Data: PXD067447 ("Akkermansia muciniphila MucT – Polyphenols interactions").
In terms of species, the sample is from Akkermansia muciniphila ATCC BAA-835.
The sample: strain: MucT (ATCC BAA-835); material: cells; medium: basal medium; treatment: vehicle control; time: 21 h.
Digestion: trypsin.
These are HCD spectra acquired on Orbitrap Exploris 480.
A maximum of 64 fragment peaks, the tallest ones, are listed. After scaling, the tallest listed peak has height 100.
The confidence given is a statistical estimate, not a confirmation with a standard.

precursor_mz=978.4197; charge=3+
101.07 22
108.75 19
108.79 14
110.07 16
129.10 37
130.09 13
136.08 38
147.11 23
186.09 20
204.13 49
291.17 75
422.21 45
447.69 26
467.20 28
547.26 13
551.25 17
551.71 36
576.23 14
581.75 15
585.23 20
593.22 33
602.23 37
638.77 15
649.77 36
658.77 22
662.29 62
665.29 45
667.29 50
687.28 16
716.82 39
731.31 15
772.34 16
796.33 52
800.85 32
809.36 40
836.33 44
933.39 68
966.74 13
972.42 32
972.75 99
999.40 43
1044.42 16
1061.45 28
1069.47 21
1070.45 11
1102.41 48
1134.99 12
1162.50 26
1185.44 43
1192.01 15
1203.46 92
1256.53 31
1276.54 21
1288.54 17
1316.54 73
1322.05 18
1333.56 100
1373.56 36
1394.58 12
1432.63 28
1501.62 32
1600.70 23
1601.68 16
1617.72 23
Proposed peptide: RFNEDC[Propionamide]YCTIGQVGNTQHMNEMSGK
Probability correct: 90%
Other candidates: none found
Elemental formula: C119H185N37O42S4 | Source protein: Large ribosomal subunit protein uL2 (rplB, B2UMT7) | Protein positions: 183-207 | Protein's organism: Akkermansia muciniphila
Fragment matches: imm(Q) at 101.07, imm(H) at 110.07, y1-18 at 129.10, y1-17 at 130.09, imm(Y) at 136.08, y1 at 147.11, internal GQ at 186.09, y2 at 204.13, y3 at 291.17, y4 at 422.21, y8^2+ at 467.20, b4 at 547.26, y5 at 551.25, b8^2+ at 551.71, y10^2+ at 581.75, b9-18^2+ at 593.22, b9^2+ at 602.23, y11^2+ at 638.77, b10-18^2+ at 649.77, b10^2+ at 658.77, b5 at 662.29, y6 at 665.29, y12^2+ at 667.29, b11^2+ at 687.28, y13^2+ at 716.82, y14-17^2+ at 772.34, y7 at 796.33, b13^2+ at 800.85, y15^2+ at 809.36, b6 at 836.33, y8 at 933.39, precursor-18^3+ at 972.42, precursor-17^3+ at 972.75, b7 at 999.40, y9-17 at 1044.42, y9 at 1061.45, b18^2+ at 1069.47, b8 at 1102.41, b19^2+ at 1134.99, y10 at 1162.50, b9-18 at 1185.44, b20^2+ at 1192.01, b9 at 1203.46, b21^2+ at 1256.53, y11 at 1276.54, a10 at 1288.54, b10 at 1316.54, b22^2+ at 1322.05, y12 at 1333.56, b11 at 1373.56, y13 at 1432.63, b12 at 1501.62, b13 at 1600.70, y15 at 1617.72